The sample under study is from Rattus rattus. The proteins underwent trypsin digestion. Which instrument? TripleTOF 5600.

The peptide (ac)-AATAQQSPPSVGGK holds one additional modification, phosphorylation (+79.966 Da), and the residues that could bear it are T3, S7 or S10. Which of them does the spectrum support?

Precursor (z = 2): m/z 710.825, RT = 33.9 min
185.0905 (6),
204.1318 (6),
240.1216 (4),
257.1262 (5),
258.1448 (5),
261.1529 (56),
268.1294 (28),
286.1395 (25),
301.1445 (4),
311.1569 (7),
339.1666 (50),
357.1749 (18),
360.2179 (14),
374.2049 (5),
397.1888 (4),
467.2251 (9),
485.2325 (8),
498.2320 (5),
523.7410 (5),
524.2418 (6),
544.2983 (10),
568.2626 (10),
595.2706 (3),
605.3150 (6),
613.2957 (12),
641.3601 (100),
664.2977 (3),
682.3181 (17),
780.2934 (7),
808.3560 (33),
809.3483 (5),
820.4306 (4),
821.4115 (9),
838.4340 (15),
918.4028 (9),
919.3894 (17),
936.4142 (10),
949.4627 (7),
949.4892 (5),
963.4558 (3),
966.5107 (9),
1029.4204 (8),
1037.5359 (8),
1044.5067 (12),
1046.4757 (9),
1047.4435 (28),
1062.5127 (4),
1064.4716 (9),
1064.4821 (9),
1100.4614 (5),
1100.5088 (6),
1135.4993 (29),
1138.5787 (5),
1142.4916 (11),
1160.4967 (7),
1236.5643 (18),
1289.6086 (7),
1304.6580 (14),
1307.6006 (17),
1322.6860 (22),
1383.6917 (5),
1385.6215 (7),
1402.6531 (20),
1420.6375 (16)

The residue carrying it is S7: (ac)-AATAQQS(ph)PPSVGGK. Localization to S7 is in line with y_6 at 544.2983, y_7 at 641.3601 and b_7 at 780.2934; localization to S10 is not. Looking at b_3 at 286.1395, y_8 at 808.3560 and y_11 at 1135.4993, the match is with S7, not with T3.

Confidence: very strong
Peak annotations:
204.1318	y_2
261.1529	y_3
360.2179	y_4
544.2983	y_6
641.3601	y_7
808.3560	y_8
936.4142	y_9
1064.4821	y_10
1135.4993	y_11
568.2626	y_11++
1236.5643	y_12
1307.6006	y_13
185.0905	b_2
286.1395	b_3
357.1749	b_4
485.2325	b_5
613.2957	b_6
780.2934	b_7
1160.4967	b_11
838.4340	y_9-H3PO4
918.4028	y_9-H2O
919.3894	y_9-NH3
966.5107	y_10-H3PO4
1046.4757	y_10-H2O
1047.4435	y_10-NH3
523.7410	y_10-H2O++
1037.5359	y_11-H3PO4
1138.5787	y_12-H3PO4
1289.6086	y_13-H2O
605.3150	y_13-H3PO4++
268.1294	b_3-H2O
339.1666	b_4-H2O
467.2251	b_5-H2O
682.3181	b_7-H3PO4
963.4558	b_10-H3PO4
1062.5127	b_11-H3PO4
1142.4916	b_11-H2O
258.1448	a_3
1420.6375	precursor
524.2418	y_10-H2O++ iso1